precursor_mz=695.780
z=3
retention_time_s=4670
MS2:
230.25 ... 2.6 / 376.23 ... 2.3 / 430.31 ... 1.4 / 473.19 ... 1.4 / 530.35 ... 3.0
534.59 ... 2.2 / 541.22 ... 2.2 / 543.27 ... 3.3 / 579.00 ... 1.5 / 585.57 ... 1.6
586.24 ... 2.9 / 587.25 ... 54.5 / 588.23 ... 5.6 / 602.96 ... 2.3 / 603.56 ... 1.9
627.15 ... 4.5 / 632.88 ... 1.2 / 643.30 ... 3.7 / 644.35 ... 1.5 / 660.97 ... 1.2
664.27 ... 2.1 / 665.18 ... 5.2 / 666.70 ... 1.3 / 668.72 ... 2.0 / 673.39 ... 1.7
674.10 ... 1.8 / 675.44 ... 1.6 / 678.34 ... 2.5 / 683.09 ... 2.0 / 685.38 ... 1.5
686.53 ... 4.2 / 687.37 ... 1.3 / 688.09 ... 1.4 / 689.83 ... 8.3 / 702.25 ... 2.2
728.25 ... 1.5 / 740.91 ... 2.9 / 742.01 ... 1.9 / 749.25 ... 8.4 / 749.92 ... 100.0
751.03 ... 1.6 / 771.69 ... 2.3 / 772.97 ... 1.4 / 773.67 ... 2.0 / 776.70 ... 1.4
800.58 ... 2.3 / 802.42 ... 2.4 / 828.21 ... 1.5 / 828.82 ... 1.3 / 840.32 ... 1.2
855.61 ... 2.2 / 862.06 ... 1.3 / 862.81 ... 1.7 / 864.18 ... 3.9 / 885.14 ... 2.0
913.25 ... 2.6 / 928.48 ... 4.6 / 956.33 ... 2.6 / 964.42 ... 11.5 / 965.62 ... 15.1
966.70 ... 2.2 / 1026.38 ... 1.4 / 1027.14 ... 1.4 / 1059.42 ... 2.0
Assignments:
376.23  y1+ +K(tmt)
587.25  y3+ +PN
702.25  y4+ +D
530.35  y5++ +K(tmt)
643.30  y7++ +LI
543.27  b3+ +(tmt)-SLL
749.92  b10++
855.61  b12++ +PN
740.91  b10-H2O++
689.83  p-H2O+++
588.23  y3+ isotope
Suggested sequence: (tmt)-SLLSGLLIK(tmt)DPNK(tmt)
Reliability: 0.99
Formula: C87[13C]12H172N19[15N]3O25; Theoretical neutral mass: 2084.3178 Da; Bond coverage: 6 of 12; Taxon: Mus musculus; Precursor neutral mass: 2084.318 Da

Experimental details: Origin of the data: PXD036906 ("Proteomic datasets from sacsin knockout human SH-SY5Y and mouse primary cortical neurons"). The sample is from Mus musculus. Proteins were cut into peptides with trypsin. Fragment ions were generated by CID. Fragments were measured at unit resolution, so match them within 0.5 m/z.